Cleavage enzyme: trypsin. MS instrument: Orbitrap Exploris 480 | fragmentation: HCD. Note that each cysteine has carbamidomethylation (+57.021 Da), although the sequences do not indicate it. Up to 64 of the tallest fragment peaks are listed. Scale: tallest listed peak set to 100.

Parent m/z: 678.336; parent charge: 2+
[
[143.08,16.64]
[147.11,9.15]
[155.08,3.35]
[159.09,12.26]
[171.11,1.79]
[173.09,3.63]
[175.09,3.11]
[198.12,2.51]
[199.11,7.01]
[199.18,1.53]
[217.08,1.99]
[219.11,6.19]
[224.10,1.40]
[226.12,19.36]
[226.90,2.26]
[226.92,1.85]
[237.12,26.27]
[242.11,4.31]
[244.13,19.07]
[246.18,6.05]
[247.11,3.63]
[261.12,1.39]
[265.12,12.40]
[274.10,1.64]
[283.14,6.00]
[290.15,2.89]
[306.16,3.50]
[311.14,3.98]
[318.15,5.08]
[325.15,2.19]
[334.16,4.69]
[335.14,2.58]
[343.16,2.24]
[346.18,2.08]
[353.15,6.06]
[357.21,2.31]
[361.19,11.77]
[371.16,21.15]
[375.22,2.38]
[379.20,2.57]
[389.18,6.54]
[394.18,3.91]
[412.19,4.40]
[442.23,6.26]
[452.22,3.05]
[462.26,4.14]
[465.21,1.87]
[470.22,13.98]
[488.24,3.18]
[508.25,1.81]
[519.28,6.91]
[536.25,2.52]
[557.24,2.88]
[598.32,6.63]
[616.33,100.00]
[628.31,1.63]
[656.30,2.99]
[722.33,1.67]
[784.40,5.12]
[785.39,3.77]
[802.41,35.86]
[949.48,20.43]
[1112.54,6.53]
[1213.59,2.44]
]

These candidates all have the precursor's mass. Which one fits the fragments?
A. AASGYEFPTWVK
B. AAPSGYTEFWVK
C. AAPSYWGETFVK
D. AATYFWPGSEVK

Selected: D, AATYFWPGSEVK. Match counts for b and y ions: 4 for A, 4 for B, 4 for C and 12 for D.

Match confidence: almost certain, 99%
Assignments: 143.08 b2; 147.11 y1; 155.08 PG internal; 159.09 imm(W); 173.09 AT internal; 217.08 SE internal; 224.10 PGS-H2O internal; 226.12 b3-H2O; 237.12 TY-CO internal; 242.11 PGS internal; 244.13 b3; 246.18 y2; 247.11 TY-H2O internal; 265.12 TY internal; 274.10 GSE internal; 283.14 YF-CO internal; 306.16 FW-CO internal; 311.14 YF internal; 334.16 FW internal; 357.21 y3-H2O; 371.16 PGSE internal; 375.22 y3; 389.18 b4-H2O; 394.18 TYF-H2O internal; 412.19 TYF internal; 462.26 y4; 470.22 PGSEV internal; 519.28 y5; 536.25 b5-H2O; 598.32 y6-H2O; 616.33 y6; 722.33 b6-H2O; 784.40 y7-H2O; 785.39 y7-NH3; 802.41 y7; 949.48 y8; 1112.54 y9; 1213.59 y10